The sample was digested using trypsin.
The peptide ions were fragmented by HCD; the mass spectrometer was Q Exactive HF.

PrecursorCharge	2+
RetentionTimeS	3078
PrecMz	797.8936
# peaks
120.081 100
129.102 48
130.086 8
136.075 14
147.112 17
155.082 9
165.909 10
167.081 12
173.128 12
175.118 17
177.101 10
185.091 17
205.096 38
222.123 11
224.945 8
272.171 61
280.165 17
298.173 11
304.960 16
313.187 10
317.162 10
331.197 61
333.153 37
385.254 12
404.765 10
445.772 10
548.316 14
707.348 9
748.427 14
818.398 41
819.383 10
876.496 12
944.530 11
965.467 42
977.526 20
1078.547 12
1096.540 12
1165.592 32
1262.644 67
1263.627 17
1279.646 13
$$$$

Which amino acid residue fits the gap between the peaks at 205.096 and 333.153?
Gap: 128.057 | Match: glutamine (Q) | Residue mass: 128.059

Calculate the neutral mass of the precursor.
The calculation (m/z − 1.00728) × 2 returns 1593.773 Da.

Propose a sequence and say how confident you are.
FGQPSLFGQNSTPSK, secure

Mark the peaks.
120.08 F immonium
129.10 y1-H2O
130.09 y1-NH3
147.11 y1
167.08 int(PS-H2O)
177.10 a2
185.09 int(PS)
205.10 b2
313.19 y3-H2O
331.20 y3
333.15 b3
818.40 y8
965.47 y9
1078.55 y10
1165.59 y11
1262.64 y12

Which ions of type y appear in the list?
y1, y3, y8, y9, y10, y11 and y12.